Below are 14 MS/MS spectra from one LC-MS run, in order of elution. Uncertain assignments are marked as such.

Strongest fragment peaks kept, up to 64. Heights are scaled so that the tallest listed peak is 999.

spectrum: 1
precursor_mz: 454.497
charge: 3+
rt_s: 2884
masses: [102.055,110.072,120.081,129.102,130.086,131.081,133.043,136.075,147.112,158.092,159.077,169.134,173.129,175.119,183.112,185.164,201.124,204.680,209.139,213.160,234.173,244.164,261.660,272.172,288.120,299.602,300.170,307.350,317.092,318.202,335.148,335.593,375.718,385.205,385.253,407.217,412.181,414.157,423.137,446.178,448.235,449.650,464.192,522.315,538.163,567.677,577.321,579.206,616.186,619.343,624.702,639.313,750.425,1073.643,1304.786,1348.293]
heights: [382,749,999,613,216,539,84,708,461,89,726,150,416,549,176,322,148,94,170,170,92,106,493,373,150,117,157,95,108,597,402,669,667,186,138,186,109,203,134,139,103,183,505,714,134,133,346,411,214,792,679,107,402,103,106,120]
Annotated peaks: 175.119 y1+ +R | 335.148 y2+ +C(+57.02) | 464.192 y3+ +E | 423.137 y6++ +D(+37.95)ID | 567.677 y8++ +C(+57.02)E | 624.702 y9++ +N | 158.092 y1-NH3+ | 446.178 y3-H2O+ | 616.186 y9-NH3++ | 102.055 immonium E | 133.043 immonium C(cam)
Putative IDs:
* LNC(+57.02)EDIDEC(+57.02)R + a calcium ion in place of two protons (+37.947 Da) (site open) [highly likely]
Neutral mass: 1360.469 Da

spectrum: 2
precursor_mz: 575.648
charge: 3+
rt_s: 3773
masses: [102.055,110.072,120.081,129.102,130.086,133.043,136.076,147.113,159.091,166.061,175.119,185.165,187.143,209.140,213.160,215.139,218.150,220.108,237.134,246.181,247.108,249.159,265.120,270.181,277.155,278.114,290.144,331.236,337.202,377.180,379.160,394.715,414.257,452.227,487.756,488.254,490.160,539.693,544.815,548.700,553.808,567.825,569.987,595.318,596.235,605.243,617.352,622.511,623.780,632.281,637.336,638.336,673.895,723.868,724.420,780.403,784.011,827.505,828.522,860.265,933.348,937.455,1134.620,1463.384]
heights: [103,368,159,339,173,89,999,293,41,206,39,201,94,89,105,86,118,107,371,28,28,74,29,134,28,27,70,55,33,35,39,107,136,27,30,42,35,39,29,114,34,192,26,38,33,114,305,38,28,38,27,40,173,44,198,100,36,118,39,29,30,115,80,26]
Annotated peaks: 147.113 y1+ +K | 827.505 y6+ | 414.257 y6++ | 1134.620 y9+ +SGY | 567.825 y9++ | 617.352 y10++ +V | 673.895 y11++ +L | 724.420 y12++ +T | 278.114 b3+ +GGY | 379.160 b4+ +T | 129.102 y1-H2O+ | 130.086 y1-NH3+ | 102.055 immonium E | 136.076 immonium Y
Putative IDs:
* GGYTLVSGYPK(+57.02)RLEK [less likely]
Neutral mass: 1723.922 Da

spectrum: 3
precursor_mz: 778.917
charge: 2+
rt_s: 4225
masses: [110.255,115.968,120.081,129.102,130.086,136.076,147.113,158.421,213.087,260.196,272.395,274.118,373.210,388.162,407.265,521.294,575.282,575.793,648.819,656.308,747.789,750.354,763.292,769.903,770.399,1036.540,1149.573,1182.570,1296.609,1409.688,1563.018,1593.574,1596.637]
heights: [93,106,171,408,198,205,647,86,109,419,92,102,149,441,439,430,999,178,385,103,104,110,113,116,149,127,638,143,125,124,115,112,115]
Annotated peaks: 147.113 y1+ +K | 260.196 y2+ +L | 407.265 y3+ +F | 521.294 b4+ | 1149.573 b10+ | 575.282 b10++ | 648.819 b11++ +F | 129.102 y1-H2O+ | 130.086 y1-NH3+ | 769.903 prec-NH3++ | 120.081 immonium F | 770.399 prec-NH3++ M+1
Putative IDs:
* NRHLPSETVDFLK picked at isotope +1 [highly likely]
Share of listed intensity explained: 64%
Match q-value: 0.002
Source protein: Apolipoprotein D (APOD, F7FST1)
Neutral mass: 1555.819 Da (M+1 peak)

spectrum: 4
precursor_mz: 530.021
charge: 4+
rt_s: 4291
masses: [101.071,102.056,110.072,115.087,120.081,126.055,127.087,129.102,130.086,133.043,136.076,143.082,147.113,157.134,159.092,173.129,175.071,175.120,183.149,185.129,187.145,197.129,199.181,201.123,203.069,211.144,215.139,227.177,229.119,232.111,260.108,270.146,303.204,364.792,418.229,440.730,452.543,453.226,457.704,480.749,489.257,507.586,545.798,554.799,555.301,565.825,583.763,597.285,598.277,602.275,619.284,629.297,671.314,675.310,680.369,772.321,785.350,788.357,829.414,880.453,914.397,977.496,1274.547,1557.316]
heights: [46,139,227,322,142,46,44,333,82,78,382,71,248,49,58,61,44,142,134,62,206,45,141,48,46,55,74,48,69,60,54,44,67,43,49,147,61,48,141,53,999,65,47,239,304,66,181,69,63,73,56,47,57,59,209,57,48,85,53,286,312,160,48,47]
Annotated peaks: 147.113 y1+ +K | 303.204 y3+ +GV | 418.229 y4+ +N(+0.98) | 880.453 y8+ | 440.730 y8++ | 977.496 y9+ +P | 489.257 y9++ | 545.798 y10++ +L | 143.082 b2+ +AA | 671.314 b6+ | 785.350 b7+ +N | 914.397 b8+ +E | 457.704 b8++ | 129.102 y1-H2O+ | 130.086 y1-NH3+ | 480.749 y9-NH3++ | 115.087 a2+ | 183.149 int(LP-CO) | 199.181 int(IL-CO) | 201.123 int(LN(+0.98)-CO) | 211.144 int(LP) | 227.177 int(IL) | 229.119 int(LN(+0.98)) | 675.310 int(PPDHLN(+0.98)) | 102.056 immonium E | 110.072 immonium H
Putative IDs:
* AANREENEILPPDHLN(+0.98)GVK [almost certain]
Share of listed intensity explained: 55%
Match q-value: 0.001
Source protein: 45 kDa calcium-binding protein (SDF4, A0A5F7ZVE3)
Neutral mass: 2116.055 Da

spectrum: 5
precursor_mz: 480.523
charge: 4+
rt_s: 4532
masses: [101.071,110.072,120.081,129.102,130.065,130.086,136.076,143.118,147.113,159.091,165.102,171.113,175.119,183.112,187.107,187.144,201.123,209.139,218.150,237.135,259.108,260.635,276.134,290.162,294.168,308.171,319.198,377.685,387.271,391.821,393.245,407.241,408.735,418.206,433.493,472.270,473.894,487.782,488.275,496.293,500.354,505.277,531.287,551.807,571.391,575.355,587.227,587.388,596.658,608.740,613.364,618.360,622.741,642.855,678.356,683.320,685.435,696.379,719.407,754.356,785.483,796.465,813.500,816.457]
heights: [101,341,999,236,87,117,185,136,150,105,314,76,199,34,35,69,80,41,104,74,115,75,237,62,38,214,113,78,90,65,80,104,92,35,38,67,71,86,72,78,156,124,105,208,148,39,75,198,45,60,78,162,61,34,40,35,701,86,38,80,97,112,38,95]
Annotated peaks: 147.113 y1+ +K | 218.150 y2+ +A | 319.198 y3+ +T | 505.277 y4+ +W | 618.360 y5+ +L | 719.407 y6+ +T | 816.457 y7+ +P | 408.735 y7++ | 171.113 b2+ +GL | 308.171 b3+ +H | 407.241 b4+ +V | 290.162 b6++ +TA | 487.782 b10++ | 551.807 b11++ +Q | 129.102 y1-H2O+ | 130.086 y1-NH3+ | 201.123 y2-NH3+ | 143.118 a2+ | 101.071 immonium Q | 110.072 immonium H | 159.091 immonium W
Putative IDs:
* GLHVTAARPAQPTLWTAK picked at isotope +1 [almost certain]
Share of listed intensity explained: 34%
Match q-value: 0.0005
Neutral mass: 1918.063 Da (M+1 peak)

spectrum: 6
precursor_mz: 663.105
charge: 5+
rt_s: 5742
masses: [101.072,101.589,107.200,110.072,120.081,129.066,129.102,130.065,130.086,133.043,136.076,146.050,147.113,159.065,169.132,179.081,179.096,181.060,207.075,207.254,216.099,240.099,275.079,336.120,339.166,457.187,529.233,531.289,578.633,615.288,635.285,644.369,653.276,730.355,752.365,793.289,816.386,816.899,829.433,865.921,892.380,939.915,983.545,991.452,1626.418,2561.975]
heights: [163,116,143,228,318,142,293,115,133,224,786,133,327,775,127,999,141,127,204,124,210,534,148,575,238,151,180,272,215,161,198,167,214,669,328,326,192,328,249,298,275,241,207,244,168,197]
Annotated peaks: 529.233 y4+ | 615.288 y10++ | 939.915 y16++ | 730.355 b6+ | 829.433 b7+ +V | 101.072 immonium Q | 110.072 immonium H | 120.081 immonium F | 133.043 immonium C(cam) | 136.076 immonium Y
Putative IDs:
* KEEETIVC(+57.02)NTVQNEDGFSHYSLTVHGC(+57.02)R picked at isotope +2 [about even]
Neutral mass: 3310.489 Da (M+2 peak)

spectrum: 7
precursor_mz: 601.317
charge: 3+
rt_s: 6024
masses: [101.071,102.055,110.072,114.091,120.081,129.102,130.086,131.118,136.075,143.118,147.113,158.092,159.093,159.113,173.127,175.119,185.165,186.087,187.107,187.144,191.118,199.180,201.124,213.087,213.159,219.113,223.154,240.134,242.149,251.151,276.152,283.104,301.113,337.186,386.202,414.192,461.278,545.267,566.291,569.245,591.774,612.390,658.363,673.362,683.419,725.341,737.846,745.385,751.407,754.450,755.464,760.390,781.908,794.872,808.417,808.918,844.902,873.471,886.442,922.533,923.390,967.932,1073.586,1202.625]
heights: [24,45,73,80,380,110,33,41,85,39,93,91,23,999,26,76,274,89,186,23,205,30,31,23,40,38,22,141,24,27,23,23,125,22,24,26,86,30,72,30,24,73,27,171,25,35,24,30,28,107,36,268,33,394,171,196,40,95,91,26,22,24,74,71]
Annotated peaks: 147.113 y1+ +K | 461.278 y4+ +GTR | 673.362 y6+ +PD | 337.186 y6++ | 760.390 y7+ +S | 873.471 y8+ +I | 1073.586 y10+ +SL | 1202.625 y11+ +E | 658.363 y12++ +I | 808.417 y15++ +N(+0.98)GQ | 187.107 b2+ +SV | 129.102 y1-H2O+ | 130.086 y1-NH3+ | 159.113 a2+ | 301.113 int(N(+0.98)GQ) | 101.071 immonium Q | 102.055 immonium E | 808.918 y15++ M+1
Putative IDs:
* SVN(+0.98)GQIESLISPDGTRK [more likely than not]
* SVNGQ(+0.98)IESLISPDGTRK [less likely]
Neutral mass: 1800.929 Da

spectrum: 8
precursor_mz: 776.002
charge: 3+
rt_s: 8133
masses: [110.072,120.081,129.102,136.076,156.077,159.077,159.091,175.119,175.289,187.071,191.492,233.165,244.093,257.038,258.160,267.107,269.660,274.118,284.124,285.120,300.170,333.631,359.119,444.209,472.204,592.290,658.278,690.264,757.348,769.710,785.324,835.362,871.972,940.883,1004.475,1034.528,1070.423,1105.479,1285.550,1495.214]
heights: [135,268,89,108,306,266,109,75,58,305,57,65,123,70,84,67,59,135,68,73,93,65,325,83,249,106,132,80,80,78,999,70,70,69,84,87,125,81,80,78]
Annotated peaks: 156.077 y1+ +H | 285.120 y2+ +E | 592.290 y5+ +AHV | 785.324 y14++ | 187.071 b2+ +DA | 244.093 b3+ +G | 359.119 b4+ +D | 472.204 b5+ +L | 658.278 b6+ +W | 757.348 b7+ +V | 267.107 y2-H2O+ | 159.077 a2+ | 444.209 a5+ | 284.124 int(PGE) | 300.170 int(LW) | 110.072 immonium H | 120.081 immonium F | 159.091 immonium W
Putative IDs:
* DAGDLWVPGESESFEDAHVEH [highly likely]
Share of listed intensity explained: 68%
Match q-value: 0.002
Neutral mass: 2324.984 Da

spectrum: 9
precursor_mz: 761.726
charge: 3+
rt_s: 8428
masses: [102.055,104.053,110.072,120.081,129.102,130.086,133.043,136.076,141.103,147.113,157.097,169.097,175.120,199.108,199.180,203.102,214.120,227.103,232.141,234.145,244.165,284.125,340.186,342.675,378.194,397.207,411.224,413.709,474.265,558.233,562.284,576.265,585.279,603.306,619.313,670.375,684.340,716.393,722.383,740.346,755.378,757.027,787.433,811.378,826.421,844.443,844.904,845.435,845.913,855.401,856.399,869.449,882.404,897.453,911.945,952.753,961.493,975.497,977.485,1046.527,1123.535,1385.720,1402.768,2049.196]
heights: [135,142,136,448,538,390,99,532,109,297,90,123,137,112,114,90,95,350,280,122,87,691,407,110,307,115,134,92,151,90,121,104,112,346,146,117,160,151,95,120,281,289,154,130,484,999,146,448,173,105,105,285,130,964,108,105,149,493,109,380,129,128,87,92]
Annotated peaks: 175.120 y1+ +R | 232.141 y2+ +G | 474.265 y4+ +LE | 603.306 y5+ +E | 716.393 y6+ +L | 787.433 y7+ +A | 844.443 y8+ +G | 975.497 y9+ +M | 1046.527 y10+ +A | 1385.720 y13+ +PEL | 585.279 b5+ | 684.340 b6+ +V | 342.675 b6++ | 755.378 b7+ +A | 378.194 b7++ | 826.421 b8+ +A | 413.709 b8++ | 897.453 b9+ +A | 1123.535 b11+ +PE | 562.284 b11++ | 961.493 b19++ | 977.485 b10-NH3+ | 141.103 int(AP-CO) | 169.097 int(AP) | 199.108 int(PE-CO) | 214.120 int(NV) | 227.103 int(PE) | 340.186 int(PEL) | 411.224 int(APEL) | 102.055 immonium E | 104.053 immonium M
Putative IDs:
* RDAQNVAAAPELAMGALELEGR picked at isotope +1 [almost certain]
Share of listed intensity explained: 54%
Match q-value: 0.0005
Neutral mass: 2282.156 Da (M+1 peak)

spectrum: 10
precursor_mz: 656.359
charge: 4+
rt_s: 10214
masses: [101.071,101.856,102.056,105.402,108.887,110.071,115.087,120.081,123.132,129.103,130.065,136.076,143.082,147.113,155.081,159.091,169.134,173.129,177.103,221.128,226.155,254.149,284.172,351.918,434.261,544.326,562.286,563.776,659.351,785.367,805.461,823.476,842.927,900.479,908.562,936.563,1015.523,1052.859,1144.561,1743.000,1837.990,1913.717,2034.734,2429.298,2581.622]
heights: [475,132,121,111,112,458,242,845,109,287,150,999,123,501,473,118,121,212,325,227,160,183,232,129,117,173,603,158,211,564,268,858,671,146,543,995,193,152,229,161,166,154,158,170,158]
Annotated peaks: 147.113 y1+ +K | 284.172 y2+ +H | 544.326 y4+ +LF | 659.351 y5+ +D | 1015.523 y8+ +DLQ | 1144.561 y9+ +E | 842.927 y15++ | 562.286 y15+++ | 143.082 b2+ +AA | 823.476 b8+ | 936.563 b9+ +L | 129.103 y1-H2O+ | 563.776 y9-H2O++ | 805.461 b8-H2O+ | 115.087 a2+ | 908.562 a9+ | 155.081 int(PG) | 254.149 int(PGV) | 101.071 immonium Q | 102.056 immonium E | 110.071 immonium H | 120.081 immonium F
Putative IDs:
* AAQLRPVSLPGVSSIEDLQDLFHK picked at isotope +2 [highly likely]
Share of listed intensity explained: 65%
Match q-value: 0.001
Neutral mass: 2621.407 Da (M+2 peak)

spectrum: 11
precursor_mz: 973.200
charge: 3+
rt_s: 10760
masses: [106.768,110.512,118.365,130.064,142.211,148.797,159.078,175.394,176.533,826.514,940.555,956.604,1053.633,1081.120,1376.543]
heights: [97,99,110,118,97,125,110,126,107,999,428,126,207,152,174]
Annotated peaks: 826.514 y8+ | 940.555 y9+ +N | 1053.633 y10+ +L | 159.078 b2+ +TG
Putative IDs:
* TGNADEAVTIHPITGSISVLNPALLGLSR picked at isotope +1 [about even]
Neutral mass: 2916.578 Da (M+1 peak)

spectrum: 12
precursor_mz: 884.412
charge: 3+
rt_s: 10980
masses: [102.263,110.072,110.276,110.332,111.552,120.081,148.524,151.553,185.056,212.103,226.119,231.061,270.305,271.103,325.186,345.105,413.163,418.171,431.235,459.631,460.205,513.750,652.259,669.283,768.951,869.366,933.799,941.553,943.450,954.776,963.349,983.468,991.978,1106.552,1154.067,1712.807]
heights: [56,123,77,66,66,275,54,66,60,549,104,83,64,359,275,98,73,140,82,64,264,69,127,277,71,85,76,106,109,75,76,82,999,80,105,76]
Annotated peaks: 271.103 y2+ +HD | 418.171 y3+ +F | 943.450 y16++ | 991.978 y17++ +P | 1154.067 y20++ +PNL | 231.061 b2+ +DD | 345.105 b3+ +N | 669.283 b6+ +PNL | 983.468 y17-NH3++ | 652.259 b6-NH3+ | 212.103 int(NP) | 325.186 int(PNL) | 110.072 immonium H | 120.081 immonium F
Putative IDs:
* DDNPNLPPLVRPEVDVMC(+57.02)TAFHD [highly likely]
Share of listed intensity explained: 67%
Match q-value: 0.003
Neutral mass: 2650.214 Da

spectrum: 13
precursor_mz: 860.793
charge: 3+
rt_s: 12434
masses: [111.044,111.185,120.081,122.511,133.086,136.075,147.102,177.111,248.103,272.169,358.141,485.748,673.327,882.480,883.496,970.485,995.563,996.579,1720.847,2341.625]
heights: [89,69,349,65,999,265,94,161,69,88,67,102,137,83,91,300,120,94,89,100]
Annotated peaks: 272.169 y2+ +PR | 673.327 y6+ | 970.485 y9+ +PTV | 485.748 y9++ | 882.480 b9+ | 995.563 b10+ +I
Putative IDs:
* LPDGSVSLIILLTDGDPTVGETNPR picked at isotope +1 [about even]
Neutral mass: 2579.357 Da (M+1 peak)

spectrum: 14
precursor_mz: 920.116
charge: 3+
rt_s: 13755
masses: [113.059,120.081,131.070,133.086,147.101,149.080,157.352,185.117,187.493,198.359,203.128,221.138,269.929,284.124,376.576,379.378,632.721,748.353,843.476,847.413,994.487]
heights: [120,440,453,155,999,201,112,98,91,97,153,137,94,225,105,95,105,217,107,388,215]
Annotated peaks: 748.353 y5+ | 847.413 y6+ +V | 994.487 y7+ +F | 284.124 int(PAD) | 120.081 immonium F
Putative IDs:
* ESATITC(+57.02)LVTGFSPADIFVQWMQR picked at isotope +1 [about even]
Neutral mass: 2757.326 Da (M+1 peak)

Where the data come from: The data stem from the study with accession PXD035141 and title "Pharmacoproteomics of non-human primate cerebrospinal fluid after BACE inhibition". Material from Macaca mulatta was analysed. Pharmacoproteomics of rhesus macaque cerebrospinal fluid after a single oral dose of the BACE inhibitor MBI-4 or vehicle, to find in vivo BACE1 substrates. CSF was sampled before dosing and at 12 and 24 h after dosing, with three animals per dose level. Sample conditions: material: cerebrospinal fluid. The protease used was trypsin. The mass spectrometer used was Q Exactive, with HCD as the fragmentation method.